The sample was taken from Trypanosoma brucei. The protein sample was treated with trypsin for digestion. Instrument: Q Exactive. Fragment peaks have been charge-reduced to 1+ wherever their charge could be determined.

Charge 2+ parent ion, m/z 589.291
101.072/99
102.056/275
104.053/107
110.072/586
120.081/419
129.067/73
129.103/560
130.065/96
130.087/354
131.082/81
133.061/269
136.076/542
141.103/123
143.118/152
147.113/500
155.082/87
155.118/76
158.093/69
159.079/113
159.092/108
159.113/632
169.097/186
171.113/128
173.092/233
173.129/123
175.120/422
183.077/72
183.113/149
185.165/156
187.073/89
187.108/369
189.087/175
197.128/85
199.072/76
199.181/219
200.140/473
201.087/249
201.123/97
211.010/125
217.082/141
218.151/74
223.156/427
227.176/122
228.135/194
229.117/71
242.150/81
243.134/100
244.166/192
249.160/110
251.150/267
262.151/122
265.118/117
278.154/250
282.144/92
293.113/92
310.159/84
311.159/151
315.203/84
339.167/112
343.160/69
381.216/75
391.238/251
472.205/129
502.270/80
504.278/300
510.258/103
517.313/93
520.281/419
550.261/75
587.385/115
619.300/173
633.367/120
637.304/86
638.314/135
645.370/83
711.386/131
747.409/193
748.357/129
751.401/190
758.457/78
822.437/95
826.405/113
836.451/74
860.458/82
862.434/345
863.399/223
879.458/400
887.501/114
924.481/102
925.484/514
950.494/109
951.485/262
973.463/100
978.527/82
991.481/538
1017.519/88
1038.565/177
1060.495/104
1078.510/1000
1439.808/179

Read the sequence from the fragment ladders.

In neutral form, the 2+ precursor at m/z 589.291 has a mass of 1176.567 Da.

Stepping through the y ions from the C-terminus, beginning from water plus a proton (19.018):
y1 147.113: +128.095 = K
y2 278.154: +131.041 = M
y3 391.238: +113.084 = L/I
y4 520.281: +129.043 = E
y5 633.367: +113.086 = L/I
y6 747.409: +114.042 = N
y7 862.434: +115.025 = D
y8 991.481: +129.047 = E
y9 1078.510: +87.029 = S
Difference between MH+ and the last y ion: 99.06 = V

VSEDNIELMK, calculated mass 1176.570 Da, is the peptide that was matched. The masses do not tell L from I, so that choice is not read from the ladders.

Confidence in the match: very strong
Identified fragments: imm E 102.056, imm M 104.053, y1-H2O 129.103, y1-NH3 130.087, y1 147.113, a2 159.113, b2-H2O 169.097, b2 187.108, y2 278.154, DNI internal 343.160, y3 391.238, EDNI internal 472.205, y4-H2O 502.270, y4 520.281, y5 633.367, y6 747.409, y7 862.434, y8-H2O 973.463, y8 991.481, y9-H2O 1060.495, y9 1078.510